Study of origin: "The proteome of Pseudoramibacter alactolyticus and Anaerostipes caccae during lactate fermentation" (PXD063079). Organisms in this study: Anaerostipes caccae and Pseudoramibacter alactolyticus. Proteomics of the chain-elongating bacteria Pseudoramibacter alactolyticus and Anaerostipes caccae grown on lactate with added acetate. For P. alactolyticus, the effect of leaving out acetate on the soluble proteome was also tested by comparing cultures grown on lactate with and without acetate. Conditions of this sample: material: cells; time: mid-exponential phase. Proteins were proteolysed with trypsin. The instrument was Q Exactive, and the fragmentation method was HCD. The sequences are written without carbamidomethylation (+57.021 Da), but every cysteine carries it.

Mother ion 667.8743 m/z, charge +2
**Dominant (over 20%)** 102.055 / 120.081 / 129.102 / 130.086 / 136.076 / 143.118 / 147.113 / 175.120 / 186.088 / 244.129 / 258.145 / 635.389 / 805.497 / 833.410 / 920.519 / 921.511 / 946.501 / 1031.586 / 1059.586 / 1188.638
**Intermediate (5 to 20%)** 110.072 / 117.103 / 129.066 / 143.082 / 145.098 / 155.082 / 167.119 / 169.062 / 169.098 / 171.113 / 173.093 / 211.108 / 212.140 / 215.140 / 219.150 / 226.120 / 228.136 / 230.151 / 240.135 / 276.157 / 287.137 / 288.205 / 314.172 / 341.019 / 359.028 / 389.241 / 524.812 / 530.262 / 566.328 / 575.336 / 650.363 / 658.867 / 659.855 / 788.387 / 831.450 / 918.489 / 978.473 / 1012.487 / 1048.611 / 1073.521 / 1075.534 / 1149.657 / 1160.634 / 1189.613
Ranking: {"ANTKDGIAYIIR": 0.99}
PTMs: none
Formula: C59H99N17O18
Theoretical neutral mass: 1333.7354 Da
Precursor error: -1.0 ppm
Matched intensity: 29%
Backbone bonds with an ion: 7 of 11
Protein's organism: Anaerostipes caccae
Order not shown by the fragments: A1-N2, G6-I7, A8-I10
Annotation: 175.120 -> y1 +R, 288.205 -> y2 +I, 635.389 -> y5 +AYI, 805.497 -> y7 +GI, 920.519 -> y8 +D, 1048.611 -> y9 +K, 524.812 -> y9(2+), 1149.657 -> y10 +T, 575.336 -> y10(2+), 186.088 -> b2 +AN, 287.137 -> b3 +T, 530.262 -> b5 +KD, 1160.634 -> b11, 1031.586 -> y9-NH3, 566.328 -> y10-H2O(2+), 169.062 -> b2-NH3, 658.867 -> precursor-H2O(2+), 136.076 -> Imm-Y